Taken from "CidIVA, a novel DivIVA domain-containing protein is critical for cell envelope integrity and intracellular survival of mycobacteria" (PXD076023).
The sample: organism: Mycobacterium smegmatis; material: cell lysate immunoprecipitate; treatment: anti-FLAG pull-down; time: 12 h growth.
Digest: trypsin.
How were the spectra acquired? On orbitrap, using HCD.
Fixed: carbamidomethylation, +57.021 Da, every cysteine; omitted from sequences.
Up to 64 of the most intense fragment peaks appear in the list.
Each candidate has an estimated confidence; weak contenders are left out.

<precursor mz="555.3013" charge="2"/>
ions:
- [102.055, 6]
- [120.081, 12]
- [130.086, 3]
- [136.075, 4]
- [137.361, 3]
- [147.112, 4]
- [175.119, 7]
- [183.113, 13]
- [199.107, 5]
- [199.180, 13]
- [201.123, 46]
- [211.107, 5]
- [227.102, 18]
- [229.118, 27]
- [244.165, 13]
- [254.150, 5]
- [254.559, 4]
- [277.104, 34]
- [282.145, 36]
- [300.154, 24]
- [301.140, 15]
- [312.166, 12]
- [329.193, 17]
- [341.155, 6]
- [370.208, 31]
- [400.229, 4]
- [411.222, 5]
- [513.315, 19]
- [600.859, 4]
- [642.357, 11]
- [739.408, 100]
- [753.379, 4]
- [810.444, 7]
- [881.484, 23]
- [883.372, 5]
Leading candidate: EVAAPELAPGR (confident)
Modified residues: none | Formula: C48H80N14O16 | Monoisotopic mass: 1108.5877 Da | Mass error: +0.3 ppm | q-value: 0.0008 | Measured neutral mass: 1108.588 Da
Peaks accounted for: {"y7": 739.408, "a2": 201.123, "b3-H2O": 282.145, "y7(2+)": 370.208, "b2": 229.118, "b3": 300.154, "y9": 881.484, "y5": 513.315, "internal-PE": 227.102, "y3": 329.193, "y3-NH3": 312.166, "y6": 642.357, "y8": 810.444, "y1": 175.119, "a1": 102.055, "internal-PE-CO": 199.107, "internal-APEL": 411.222, "b2-H2O": 211.107, "y4": 400.229}